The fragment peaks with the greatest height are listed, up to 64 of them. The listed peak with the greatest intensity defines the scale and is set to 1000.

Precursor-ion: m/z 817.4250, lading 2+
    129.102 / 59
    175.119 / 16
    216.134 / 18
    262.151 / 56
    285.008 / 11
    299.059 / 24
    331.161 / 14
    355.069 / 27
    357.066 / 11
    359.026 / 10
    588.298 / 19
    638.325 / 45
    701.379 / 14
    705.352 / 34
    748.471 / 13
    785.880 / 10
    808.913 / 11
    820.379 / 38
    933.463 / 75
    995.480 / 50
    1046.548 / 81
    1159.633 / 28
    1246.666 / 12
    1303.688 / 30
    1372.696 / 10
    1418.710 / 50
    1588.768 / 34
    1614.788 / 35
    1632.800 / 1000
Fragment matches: {"175.119": "y1", "262.151": "y2", "705.352": "y6", "820.379": "y7", "933.463": "y8", "1046.548": "y9", "1159.633": "y10", "1246.666": "y11", "1303.688": "y12", "1418.710": "y13", "216.134": "b2", "331.161": "b3", "588.298": "b6", "701.379": "b7", "1372.696": "b13", "808.913": "p-NH3^2"}
Rank 1: SKDGSIILDNTLDSR (near certain)
Modified residues: none | Protein match: V-type proton ATPase subunit E (atpE, A0A2K5ANP8) | Position in protein: 170-184 | Organism: Candidatus Nitrosocaldus | Measured neutral mass: 1632.835 Da

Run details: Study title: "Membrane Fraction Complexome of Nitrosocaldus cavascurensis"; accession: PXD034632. In terms of species, the sample is from Candidatus Nitrosocaldus cavascurensis. Experimental condition: material: cell membrane fraction; medium: freshwater medium with 1 mM ammonium chloride and 1 mM pyruvate; setting: bioreactor batch culture at 68 °C, pH 7.0; extract: n-dodecyl-beta-D-maltoside solubilized membrane proteins, blue-native PAGE gel bands. Digested with trypsin. Acquired on Q Exactive HF. Charge deconvolution was applied to those fragments whose charge was readable.